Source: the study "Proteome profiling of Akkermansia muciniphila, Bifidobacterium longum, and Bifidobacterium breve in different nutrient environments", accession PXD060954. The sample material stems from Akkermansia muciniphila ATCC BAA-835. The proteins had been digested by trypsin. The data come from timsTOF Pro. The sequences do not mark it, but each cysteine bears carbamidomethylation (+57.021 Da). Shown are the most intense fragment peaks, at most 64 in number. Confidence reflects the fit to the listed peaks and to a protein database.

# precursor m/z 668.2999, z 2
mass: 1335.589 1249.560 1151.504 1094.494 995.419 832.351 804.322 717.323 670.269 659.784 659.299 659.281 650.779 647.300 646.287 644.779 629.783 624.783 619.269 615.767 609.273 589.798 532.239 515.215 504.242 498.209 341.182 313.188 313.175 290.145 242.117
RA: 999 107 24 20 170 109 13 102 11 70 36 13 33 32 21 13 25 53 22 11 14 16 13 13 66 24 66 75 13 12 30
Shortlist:
- SPGVYDANQNDR: 99%
Error: +0.1 ppm
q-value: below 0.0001
Protein: Alkyl sulfatase and related hydrolase-like protein (Amuc_2022, B2UP61)
Location: 43-54
Organism: Akkermansia muciniphila
Order taken from the database: Q9-N10, D11-R12
Interpreted peaks: 290.145 -> y2; 532.239 -> y4; 646.287 -> y5; 717.323 -> y6; 832.351 -> y7; 995.419 -> y8; 498.209 -> y8²⁺; 1094.494 -> y9; 1151.504 -> y10; 624.783 -> y11²⁺; 242.117 -> b3; 341.182 -> b4; 504.242 -> b5; 619.269 -> b6; 515.215 -> y4-NH3; 615.767 -> y11-H2O²⁺; 313.188 -> a4; 659.299 -> prec-H2O²⁺; 659.784 -> prec-NH3²⁺; 1335.589 -> prec